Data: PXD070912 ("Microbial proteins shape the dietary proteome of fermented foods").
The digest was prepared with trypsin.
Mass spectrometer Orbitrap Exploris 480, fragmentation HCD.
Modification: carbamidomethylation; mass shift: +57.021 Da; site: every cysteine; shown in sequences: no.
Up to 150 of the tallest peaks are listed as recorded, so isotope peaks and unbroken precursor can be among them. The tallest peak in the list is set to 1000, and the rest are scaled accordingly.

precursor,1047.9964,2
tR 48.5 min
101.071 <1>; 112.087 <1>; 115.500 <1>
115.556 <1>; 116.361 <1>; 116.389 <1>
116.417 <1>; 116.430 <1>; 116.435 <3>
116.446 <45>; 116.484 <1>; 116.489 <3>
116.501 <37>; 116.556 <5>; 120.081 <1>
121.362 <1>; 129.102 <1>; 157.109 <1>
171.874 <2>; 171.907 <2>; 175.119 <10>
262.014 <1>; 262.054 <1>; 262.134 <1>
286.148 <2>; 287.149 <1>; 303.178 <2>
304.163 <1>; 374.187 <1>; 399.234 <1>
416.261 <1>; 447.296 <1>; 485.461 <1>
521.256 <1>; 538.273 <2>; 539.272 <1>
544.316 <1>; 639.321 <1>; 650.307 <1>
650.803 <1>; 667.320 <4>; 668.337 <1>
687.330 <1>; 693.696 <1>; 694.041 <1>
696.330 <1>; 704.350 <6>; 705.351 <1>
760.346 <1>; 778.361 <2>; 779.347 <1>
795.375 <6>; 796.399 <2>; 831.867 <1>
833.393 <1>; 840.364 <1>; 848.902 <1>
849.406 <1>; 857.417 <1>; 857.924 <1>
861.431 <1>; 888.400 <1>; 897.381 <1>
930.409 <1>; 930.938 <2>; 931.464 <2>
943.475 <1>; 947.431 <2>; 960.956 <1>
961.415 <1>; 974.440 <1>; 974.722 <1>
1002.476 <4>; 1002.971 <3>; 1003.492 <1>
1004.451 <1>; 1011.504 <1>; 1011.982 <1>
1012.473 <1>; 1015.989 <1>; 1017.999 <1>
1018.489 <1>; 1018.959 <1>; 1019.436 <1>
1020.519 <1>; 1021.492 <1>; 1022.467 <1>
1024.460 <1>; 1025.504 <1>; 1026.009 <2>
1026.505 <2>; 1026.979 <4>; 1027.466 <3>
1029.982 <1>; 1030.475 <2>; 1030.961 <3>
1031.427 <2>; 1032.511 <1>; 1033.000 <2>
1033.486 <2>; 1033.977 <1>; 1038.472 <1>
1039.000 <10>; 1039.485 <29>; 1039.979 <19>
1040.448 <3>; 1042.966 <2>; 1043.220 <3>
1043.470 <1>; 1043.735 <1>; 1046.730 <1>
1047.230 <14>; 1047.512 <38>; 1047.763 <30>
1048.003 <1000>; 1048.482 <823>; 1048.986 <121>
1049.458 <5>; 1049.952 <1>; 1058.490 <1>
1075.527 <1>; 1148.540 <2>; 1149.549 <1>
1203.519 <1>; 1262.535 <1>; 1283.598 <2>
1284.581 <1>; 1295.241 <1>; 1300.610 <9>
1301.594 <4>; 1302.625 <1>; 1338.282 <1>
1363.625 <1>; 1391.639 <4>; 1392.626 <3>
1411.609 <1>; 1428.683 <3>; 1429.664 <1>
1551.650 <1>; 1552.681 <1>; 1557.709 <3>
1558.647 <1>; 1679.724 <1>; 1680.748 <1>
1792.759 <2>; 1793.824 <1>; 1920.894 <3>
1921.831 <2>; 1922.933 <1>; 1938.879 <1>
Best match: FSFREQPQQNECQIQR [0.99]
Chemical formula: C88H135N29O29S
Theoretical neutral mass: 2093.9701 Da
Backbone bonds with an ion: 13 of 15
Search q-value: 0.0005
Neutral mass: 2093.978 Da
Order not shown by the fragments: P7-Q9
Ions assigned: 1039.485: precursor-NH3++; 1039.979: precursor-NH3++ 13C; 1039.000: precursor-H2O++; 175.119: y1+; 1300.610: y10+; 795.375: b6+; 704.350: y5+; 1002.476: b8-H2O+; 1391.639: b11+; 667.320: b5+; 1920.894: b15+; 1428.683: y11+; 1557.709: y12+; 778.361: b6-NH3+; 286.148: y2-NH3+; 947.431: y7+; 1283.598: y10-NH3+; 1148.540: b9+; 538.273: b4+; 930.938: y14++; 303.178: y2+; 1679.724: b13+; 120.081: imm F; 705.351: y5+ 13C; 833.393: y6+; 840.364: b13++; 399.234: y3-NH3+; 416.261: y3+; 930.409: y7-NH3+; 1551.650: b12+; 639.321: a5+; 857.417: y13++; 848.902: y13-NH3++; 521.256: b4-NH3+; 157.109: y1-H2O+; 112.087: imm R-NH3; 287.149: y2-NH3+ 13C; 974.440: y15++; 888.400: b14-NH3++; 544.316: y4+; 1149.549: b9+ 13C; 687.330: y5-NH3+; 960.956: b15++; 779.347: y12++; 831.867: b13-NH3++; 849.406: y13-NH3++ 13C; 539.272: b4+ 13C; 696.330: b11++; 857.924: y13++ 13C; 101.071: imm Q